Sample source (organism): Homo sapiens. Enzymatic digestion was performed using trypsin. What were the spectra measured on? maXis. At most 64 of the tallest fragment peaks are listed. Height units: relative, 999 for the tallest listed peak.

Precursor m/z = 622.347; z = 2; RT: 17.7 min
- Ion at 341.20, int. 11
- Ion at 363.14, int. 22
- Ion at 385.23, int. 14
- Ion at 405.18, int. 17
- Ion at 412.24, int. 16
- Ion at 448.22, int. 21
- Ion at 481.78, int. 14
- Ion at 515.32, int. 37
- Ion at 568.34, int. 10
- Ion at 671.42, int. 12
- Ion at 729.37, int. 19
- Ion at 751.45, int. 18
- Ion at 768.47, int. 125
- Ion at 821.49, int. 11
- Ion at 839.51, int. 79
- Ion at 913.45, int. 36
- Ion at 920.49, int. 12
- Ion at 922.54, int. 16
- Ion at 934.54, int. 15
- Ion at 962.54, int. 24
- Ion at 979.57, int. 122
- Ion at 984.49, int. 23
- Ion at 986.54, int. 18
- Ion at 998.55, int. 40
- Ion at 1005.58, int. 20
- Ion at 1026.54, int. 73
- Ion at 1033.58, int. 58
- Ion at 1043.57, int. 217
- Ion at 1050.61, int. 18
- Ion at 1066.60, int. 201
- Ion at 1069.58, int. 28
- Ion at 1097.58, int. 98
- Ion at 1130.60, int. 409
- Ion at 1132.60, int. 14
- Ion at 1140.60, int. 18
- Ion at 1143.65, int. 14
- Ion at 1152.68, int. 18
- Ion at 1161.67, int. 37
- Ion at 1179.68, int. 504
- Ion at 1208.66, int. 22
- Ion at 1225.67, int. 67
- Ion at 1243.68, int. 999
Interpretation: ISGM(ox)APRPSLAK, probability 99%
Explained intensity: 76%; Bonds covered: 10 of 11; Protein: Vitronectin (VTN, P04004)
Assigned peaks:
363.14 internal SGM(ox)A
405.18 b4
448.22 b9-18^2
515.32 y5
671.42 y6
729.37 b7
751.45 y7-17
768.47 y7
821.49 y8-18
839.51 y8
913.45 b9
962.54 b10-64
979.57 y10-64
986.54 y9
998.55 a10
1026.54 b10
1033.58 b11-64
1043.57 y10
1066.60 y11-64
1069.58 a11
1097.58 b11
1130.60 y11
1243.68 precursor